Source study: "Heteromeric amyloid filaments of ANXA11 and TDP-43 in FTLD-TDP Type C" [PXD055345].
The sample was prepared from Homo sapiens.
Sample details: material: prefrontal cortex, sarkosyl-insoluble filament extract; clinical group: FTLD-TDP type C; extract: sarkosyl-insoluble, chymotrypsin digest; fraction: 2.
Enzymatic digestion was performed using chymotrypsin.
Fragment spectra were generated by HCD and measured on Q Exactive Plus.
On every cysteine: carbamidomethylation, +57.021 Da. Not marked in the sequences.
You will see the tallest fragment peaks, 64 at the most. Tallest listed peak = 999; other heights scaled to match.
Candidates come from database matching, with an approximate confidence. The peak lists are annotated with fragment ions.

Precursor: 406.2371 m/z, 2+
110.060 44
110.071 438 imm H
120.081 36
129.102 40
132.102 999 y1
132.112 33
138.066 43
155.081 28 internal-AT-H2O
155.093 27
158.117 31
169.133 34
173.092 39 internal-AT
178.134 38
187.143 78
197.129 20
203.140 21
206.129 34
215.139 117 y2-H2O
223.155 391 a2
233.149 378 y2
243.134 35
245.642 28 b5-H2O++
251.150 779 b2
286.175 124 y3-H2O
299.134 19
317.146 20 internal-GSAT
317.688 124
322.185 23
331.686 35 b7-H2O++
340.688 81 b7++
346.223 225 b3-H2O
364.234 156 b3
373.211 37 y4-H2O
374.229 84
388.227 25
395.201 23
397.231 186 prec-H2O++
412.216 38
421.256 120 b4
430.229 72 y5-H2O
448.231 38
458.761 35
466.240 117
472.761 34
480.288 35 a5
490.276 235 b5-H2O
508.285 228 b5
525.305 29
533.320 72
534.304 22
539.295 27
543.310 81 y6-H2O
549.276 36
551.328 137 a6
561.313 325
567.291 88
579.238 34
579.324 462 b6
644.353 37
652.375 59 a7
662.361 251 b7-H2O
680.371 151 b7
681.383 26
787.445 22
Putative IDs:
1. HLIGSATL (prob. 0.98)
Modifications: none; Formula: C36H62N10O11; Calculated mass: 810.4600 Da; Backbone bonds with an ion: 6 of 7; Protein match: ATP synthase F(0) complex subunit a (MT-ATP6, P00846); Location: 172-179; Order not shown by the fragments: H1-L2